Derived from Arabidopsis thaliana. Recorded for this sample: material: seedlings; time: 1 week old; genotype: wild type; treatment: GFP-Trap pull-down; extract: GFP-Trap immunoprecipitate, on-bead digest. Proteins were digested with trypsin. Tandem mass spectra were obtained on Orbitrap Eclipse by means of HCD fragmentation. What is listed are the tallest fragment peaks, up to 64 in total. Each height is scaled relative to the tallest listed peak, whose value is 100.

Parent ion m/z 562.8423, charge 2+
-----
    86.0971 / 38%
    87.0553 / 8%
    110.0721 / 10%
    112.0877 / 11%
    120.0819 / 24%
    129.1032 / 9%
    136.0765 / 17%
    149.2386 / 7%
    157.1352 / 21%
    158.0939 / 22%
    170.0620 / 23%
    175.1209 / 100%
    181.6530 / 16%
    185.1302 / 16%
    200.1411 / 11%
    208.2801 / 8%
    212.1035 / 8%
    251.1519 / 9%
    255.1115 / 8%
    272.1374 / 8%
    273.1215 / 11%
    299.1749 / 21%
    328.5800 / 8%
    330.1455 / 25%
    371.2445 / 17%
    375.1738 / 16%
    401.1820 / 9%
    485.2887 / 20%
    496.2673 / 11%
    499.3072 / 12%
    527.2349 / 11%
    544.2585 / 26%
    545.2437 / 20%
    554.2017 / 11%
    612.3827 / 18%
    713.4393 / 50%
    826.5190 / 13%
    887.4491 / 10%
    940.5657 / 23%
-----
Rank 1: ALNITLQPVR
Estimated confidence: 0.99
Calculated monoisotopic mass: 1123.6713 Da
Cleavages seen: 7 of 9
Assignments:
-----
    86.0971 / 38% "immonium L/I"
    87.0553 / 8% "immonium N"
    110.0721 / 10% "unknown"
    112.0877 / 11% "immonium R-NH3"
    120.0819 / 24% "unknown"
    129.1032 / 9% "unknown"
    136.0765 / 17% "unknown"
    149.2386 / 7% "unknown"
    157.1352 / 21% "a2"
    158.0939 / 22% "y1-NH3"
    170.0620 / 23% "unknown"
    175.1209 / 100% "y1"
    181.6530 / 16% "unknown"
    185.1302 / 16% "b2"
    200.1411 / 11% "unknown"
    208.2801 / 8% "unknown"
    212.1035 / 8% "unknown"
    251.1519 / 9% "unknown"
    255.1115 / 8% "unknown"
    272.1374 / 8% "unknown"
    273.1215 / 11% "unknown"
    299.1749 / 21% "b3"
    328.5800 / 8% "unknown"
    330.1455 / 25% "unknown"
    371.2445 / 17% "y3"
    375.1738 / 16% "unknown"
    401.1820 / 9% "unknown"
    485.2887 / 20% "unknown"
    496.2673 / 11% "unknown"
    499.3072 / 12% "y4"
    527.2349 / 11% "unknown"
    544.2585 / 26% "unknown"
    545.2437 / 20% "unknown"
    554.2017 / 11% "unknown"
    612.3827 / 18% "y5"
    713.4393 / 50% "y6"
    826.5190 / 13% "y7"
    887.4491 / 10% "unknown"
    940.5657 / 23% "y8"
-----